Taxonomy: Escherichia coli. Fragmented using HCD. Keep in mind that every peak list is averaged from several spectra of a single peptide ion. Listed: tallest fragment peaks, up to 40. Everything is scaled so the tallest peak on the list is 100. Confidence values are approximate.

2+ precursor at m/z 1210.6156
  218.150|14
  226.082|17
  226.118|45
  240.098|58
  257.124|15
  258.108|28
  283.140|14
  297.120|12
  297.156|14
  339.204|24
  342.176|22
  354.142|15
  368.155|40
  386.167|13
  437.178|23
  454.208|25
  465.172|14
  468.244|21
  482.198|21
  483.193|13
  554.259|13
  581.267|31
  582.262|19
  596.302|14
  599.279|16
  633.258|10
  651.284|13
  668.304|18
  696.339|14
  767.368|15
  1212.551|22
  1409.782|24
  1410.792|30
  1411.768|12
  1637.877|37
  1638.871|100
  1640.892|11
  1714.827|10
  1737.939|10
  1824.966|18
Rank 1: E[Glu->pyro-Glu]QQNVSVPM[Oxidation]PQLEQANQALVAK, probability 90%
Modified residues: cyclisation to pyroglutamate on E1 and oxidation on M9
Molecular formula: C103H170N30O35S
Calculated mass: 2419.2166 Da
Intensity explained: 45%
From protein: Penicillin-binding protein 1A (mrcA, P02918)
Residues: 643-664
Stretches of unproven order: E1-Q2, P8-M9, P10-V20, A21-K22
Peak annotations: [(218.150, "y2"), (240.098, "b2"), (339.204, "internal PQL"), (342.176, "internal QNV"), (368.155, "b3"), (454.208, "a4"), (465.172, "b4-NH3"), (468.244, "internal PQLE"), (482.198, "b4"), (483.193, "b4 M+1"), (581.267, "b5"), (582.262, "b5 M+1"), (596.302, "internal PQLEQ"), (668.304, "b6"), (767.368, "b7"), (1409.782, "y13"), (1410.792, "y13 M+1")]